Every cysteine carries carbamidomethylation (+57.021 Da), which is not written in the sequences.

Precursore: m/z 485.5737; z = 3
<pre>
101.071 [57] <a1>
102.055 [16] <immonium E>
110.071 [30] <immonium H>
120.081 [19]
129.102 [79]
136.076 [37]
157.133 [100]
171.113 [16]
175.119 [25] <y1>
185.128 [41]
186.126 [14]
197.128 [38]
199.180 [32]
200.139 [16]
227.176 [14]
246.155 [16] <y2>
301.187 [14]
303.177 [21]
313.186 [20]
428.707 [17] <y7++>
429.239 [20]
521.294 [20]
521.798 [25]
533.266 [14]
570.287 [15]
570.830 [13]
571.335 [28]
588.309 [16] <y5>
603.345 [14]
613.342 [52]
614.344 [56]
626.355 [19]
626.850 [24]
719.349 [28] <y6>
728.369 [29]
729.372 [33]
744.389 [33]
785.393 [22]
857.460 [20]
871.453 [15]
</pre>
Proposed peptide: QLEDIHMNVEAR
Probability: 0.90
Lower-ranked matches: none
Calculated mass: 1453.6984 Da
Cleavages seen: 5 of 11
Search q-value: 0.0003
Residues the ladder does not order: Q1-I5, N8-E10
Likely also present: ALQVALKDPNVGAR (3+, m/z 484.62): b2 185.128, y3 303.177, b3 313.186, y6 613.342, y7 728.369

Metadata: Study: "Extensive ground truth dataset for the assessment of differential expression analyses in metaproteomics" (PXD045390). The proteins underwent trypsin digestion. Fragmentation was carried out by HCD, with Orbitrap Exploris 480 as the instrument.